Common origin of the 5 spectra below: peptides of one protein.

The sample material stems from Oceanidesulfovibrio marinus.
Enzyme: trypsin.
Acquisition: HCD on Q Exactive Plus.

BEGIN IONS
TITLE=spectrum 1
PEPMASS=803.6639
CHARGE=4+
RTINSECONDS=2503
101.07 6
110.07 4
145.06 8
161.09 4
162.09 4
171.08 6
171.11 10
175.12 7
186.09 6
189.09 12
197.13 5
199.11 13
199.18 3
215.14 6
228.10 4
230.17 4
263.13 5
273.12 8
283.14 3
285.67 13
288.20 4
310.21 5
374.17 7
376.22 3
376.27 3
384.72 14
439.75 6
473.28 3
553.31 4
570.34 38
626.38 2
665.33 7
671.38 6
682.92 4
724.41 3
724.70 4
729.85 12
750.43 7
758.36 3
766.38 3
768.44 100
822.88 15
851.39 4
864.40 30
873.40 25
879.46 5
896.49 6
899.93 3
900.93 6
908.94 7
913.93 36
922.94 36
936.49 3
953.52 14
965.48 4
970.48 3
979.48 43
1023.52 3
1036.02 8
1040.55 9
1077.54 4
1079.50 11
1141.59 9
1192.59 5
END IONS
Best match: (+229.16)-FIENC(+57.02)ADIHEGETVIITSGQPTPGQLR [near certain]
Explained peaks:
101.07	Q immonium
110.07	H immonium
145.06	internal SG
161.09	internal TS-CO
171.08	internal TS-H2O
171.11	internal PT-CO
175.12	y1
186.09	internal GQ
189.09	internal TS
197.13	internal IT-H2O
199.11	internal PT
215.14	internal IT
230.17	tag ion
273.12	internal SGQ
283.14	internal GQP
285.67	y5^2
288.20	y2
374.17	internal TSGQ
384.72	y7^2
439.75	y8-H2O^2
473.28	y4
553.31	y5-NH3
570.34	y5
665.33	b9^2
671.38	y6
729.85	b10^2
750.43	y7-H2O
758.36	b11^2
768.44	y7
822.88	b12^2
864.40	b13-H2O^2
873.40	b13^2
879.46	y8-NH3
896.49	y8
913.93	b14-H2O^2
922.94	b14^2
936.49	y9-NH3
953.52	y9
970.48	b15-H2O^2
979.48	b15^2
1023.52	y10-NH3
1036.02	b16^2
1040.55	y10
1077.54	b17-H2O^2
1079.50	b7
1141.59	y11
1192.59	b8

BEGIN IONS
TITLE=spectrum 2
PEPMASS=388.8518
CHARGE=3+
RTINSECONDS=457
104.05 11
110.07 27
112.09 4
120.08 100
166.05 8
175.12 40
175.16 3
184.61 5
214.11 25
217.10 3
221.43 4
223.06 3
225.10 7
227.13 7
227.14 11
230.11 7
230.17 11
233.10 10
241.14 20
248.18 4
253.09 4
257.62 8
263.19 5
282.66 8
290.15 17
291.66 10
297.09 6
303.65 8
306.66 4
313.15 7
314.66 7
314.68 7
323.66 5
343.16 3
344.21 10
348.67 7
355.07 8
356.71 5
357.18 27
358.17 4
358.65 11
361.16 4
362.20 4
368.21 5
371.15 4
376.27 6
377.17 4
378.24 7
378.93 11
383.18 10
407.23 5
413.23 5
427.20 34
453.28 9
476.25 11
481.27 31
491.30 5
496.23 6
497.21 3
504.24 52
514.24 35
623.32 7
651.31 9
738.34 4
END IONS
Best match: (+229.16)-C(+57.02)NFSHDR [near certain]
Explained peaks:
110.07	H immonium
112.09	R-NH3 immonium
120.08	F immonium
175.12	y1
214.11	y3^2
225.10	internal SH
230.17	tag ion
253.09	internal HD
257.62	y4^2
290.15	y2
362.20	a1
383.18	prec-NH3^3
427.20	y3
476.25	a2
496.23	y4-H2O
497.21	y4-NH3
504.24	b2
514.24	y4
623.32	a3
651.31	b3
738.34	b4

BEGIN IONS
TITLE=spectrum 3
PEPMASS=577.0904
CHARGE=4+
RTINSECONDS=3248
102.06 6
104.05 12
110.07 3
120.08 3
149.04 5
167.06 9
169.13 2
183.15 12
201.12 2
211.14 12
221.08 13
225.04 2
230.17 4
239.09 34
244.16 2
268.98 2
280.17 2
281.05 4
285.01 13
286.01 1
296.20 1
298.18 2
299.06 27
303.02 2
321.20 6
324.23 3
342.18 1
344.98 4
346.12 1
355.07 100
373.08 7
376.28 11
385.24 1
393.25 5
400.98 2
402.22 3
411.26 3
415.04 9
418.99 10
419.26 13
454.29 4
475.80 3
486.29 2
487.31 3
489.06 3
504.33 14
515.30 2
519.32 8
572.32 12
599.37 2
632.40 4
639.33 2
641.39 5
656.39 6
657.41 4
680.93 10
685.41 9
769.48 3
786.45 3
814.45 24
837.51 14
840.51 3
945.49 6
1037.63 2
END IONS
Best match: (+229.16)-GDLGLEMPLISLPVHQK(+229.16) [near certain]
Explained peaks:
102.06	E immonium
104.05	M immonium
110.07	H immonium
230.17	tag ion
244.16	y2-NH3^2
280.17	internal SLP-H2O
298.18	internal SLP
321.20	y3^2
324.23	internal PLI
342.18	internal MPL
376.28	y1
402.22	b2
411.26	internal PLIS
419.26	y5^2
454.29	y10^3
475.80	y6^2
487.31	a3
504.33	y2
515.30	b3
519.32	y7^2
572.32	b4
632.40	y9^2
641.39	y3
657.41	a5
680.93	y10^2
685.41	b5
786.45	a6
814.45	b6
837.51	y5
945.49	b7
1037.63	y7

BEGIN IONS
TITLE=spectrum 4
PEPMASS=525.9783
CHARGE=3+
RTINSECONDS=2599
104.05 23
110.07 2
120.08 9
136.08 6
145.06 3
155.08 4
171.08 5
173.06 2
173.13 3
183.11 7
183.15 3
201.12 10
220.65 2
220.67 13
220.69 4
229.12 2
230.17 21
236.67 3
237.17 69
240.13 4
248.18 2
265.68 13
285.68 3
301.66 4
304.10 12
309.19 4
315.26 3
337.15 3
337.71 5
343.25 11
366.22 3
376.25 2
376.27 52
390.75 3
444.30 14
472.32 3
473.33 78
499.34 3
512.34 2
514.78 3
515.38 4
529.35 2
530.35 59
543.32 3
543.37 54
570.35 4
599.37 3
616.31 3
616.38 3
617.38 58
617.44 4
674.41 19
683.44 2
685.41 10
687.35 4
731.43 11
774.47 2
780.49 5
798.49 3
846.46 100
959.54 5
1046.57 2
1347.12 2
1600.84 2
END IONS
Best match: (+229.16)-LTVMGDLSGPK(+229.16) [near certain]
Explained peaks:
104.05	M immonium
145.06	internal SG
155.08	internal GP
173.06	internal GD
173.13	internal TV-CO
183.11	internal TV-H2O
201.12	internal TV
229.12	internal DL
230.17	tag ion
237.17	y2^2
265.68	y3^2
304.10	internal MGD
309.19	y4^2
315.26	a1
343.25	b1
376.27	y1
444.30	b2
473.33	y2
512.34	y3-H2O
515.38	a3
530.35	y3
543.37	b3
599.37	y4-H2O
617.38	y4
674.41	b4
731.43	b5
846.46	b6
959.54	b7
1046.57	b8
Probable co-eluting peptide: (+229.16)-ILNDIPIGHK(+229.16), charge 3, m/z 526.67; its peaks: y3 570.35, y4 683.44, b4 685.41, y5 780.49, b5 798.49

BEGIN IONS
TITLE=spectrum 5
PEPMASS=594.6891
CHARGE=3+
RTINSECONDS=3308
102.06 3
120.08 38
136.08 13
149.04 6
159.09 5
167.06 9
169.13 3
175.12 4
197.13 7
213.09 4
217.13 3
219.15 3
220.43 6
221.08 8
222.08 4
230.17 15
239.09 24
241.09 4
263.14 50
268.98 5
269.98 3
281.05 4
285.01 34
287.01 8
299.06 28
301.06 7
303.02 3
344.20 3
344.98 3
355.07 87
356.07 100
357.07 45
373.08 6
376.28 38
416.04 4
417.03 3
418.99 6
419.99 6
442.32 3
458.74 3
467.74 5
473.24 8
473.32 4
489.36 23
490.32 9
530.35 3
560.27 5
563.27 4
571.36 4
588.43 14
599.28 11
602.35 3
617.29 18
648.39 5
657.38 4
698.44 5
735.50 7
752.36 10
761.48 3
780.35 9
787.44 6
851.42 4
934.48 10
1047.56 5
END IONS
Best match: (+229.16)-VLETDM(+15.99)LFVLK(+229.16) [near certain]
Explained peaks:
102.06	E immonium
120.08	F immonium
230.17	tag ion
376.28	y1
442.32	b2
489.36	y2
571.36	b3
588.43	y3
735.50	y4
787.44	b5
934.48	b6
1047.56	b7

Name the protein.
Pyruvate kinase (pyk, A0A6P1ZLP8).

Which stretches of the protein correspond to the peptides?
CNFSHDR (32-38), LTVMGDLSGPK (60-70), VLETDMLFVLK (138-148), GDLGLEMPLISLPVHQK (247-263), FIENCADIHEGETVIITSGQPTPGQLR (438-464).

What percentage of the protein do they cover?
73/485 residues (15%).